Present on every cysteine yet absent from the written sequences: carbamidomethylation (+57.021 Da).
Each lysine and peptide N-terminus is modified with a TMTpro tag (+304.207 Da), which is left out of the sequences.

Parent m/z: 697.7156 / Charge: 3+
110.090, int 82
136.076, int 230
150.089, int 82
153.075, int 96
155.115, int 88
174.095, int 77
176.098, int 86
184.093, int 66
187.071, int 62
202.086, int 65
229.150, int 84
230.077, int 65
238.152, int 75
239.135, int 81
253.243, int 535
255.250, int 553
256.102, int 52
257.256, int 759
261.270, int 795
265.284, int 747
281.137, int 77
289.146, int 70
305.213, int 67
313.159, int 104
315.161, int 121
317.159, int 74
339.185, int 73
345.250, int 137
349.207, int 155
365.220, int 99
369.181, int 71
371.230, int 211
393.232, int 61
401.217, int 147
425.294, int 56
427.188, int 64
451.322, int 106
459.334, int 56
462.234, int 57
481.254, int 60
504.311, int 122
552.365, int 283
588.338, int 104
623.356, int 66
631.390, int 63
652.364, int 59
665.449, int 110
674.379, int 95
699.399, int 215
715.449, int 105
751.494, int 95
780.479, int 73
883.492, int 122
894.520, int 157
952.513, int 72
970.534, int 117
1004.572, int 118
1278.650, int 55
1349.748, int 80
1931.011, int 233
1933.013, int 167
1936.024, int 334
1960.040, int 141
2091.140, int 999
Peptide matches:
1. SREVLDLGQVLDTGER | 0.60
2. another sequence or form | 0.40
Precursor neutral mass: 2090.125 Da
Annotated peaks:
305.213: intact tag
462.234: y4
1004.572: b6
2091.140: parent

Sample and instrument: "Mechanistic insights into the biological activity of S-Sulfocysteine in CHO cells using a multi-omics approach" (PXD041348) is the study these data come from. The sample comes from Cricetulus griseus. Sample conditions: run type: fraction series; strain: CHO-K1 GS; material: cells; extract: tryptic peptides, high pH reversed-phase fraction; fraction: fraction 2. Enzymatic digestion was performed using trypsin. MS used: timsTOF Pro.